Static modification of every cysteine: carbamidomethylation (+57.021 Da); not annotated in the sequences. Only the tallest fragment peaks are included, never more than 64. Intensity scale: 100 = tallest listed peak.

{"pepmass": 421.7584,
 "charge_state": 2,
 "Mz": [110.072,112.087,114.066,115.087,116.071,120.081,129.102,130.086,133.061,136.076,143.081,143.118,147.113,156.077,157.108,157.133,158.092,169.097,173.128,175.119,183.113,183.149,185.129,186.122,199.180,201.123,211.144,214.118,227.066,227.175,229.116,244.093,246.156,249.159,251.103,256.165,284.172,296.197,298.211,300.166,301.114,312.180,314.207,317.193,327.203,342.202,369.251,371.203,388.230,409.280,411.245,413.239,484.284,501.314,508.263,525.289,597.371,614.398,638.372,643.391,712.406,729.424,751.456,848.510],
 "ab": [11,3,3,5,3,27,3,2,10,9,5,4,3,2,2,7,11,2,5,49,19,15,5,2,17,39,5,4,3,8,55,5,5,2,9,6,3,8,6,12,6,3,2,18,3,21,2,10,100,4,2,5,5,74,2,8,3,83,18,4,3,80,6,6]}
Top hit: IDLLAAAR (99%)
Mods: none | Chemical formula: C37H67N11O11 | Mass error: +0.1 ppm | Explained intensity: 75%
Fragment annotation: 175.119: y1+, 246.156: y2+, 317.193: y3+, 388.230: y4+, 501.314: y5+, 614.398: y6+, 729.424: y7+, 229.116: b2+, 342.202: b3+, 157.108: y1-H2O+, 158.092: y1-NH3+, 300.166: y3-NH3+, 371.203: y4-NH3+, 484.284: y5-NH3+, 201.123: a2+, 314.207: a3+, 115.087: internal-AA-CO, 143.081: internal-AA, 157.133: internal-LA-CO, 185.129: internal-LA, 199.180: internal-LL-CO, 214.118: internal-AAA, 227.175: internal-LL, 256.165: internal-LAA, 298.211: internal-LLA, 327.203: internal-LAAA, 369.251: internal-LLAA, 413.239: internal-DLLA, 112.087: imm. R-NH3

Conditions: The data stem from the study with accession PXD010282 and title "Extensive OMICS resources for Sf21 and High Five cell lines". The study covers Spodoptera frugiperda and Trichoplusia ni. Sample details: strain: Sf21; material: cells; extract: tryptic peptides, high pH reversed-phase prefractionated; method: MaxQuant Andromeda peak list, HCD FTMS. The digest was prepared with trypsin. Charge deconvolution was applied to those fragments whose charge was readable.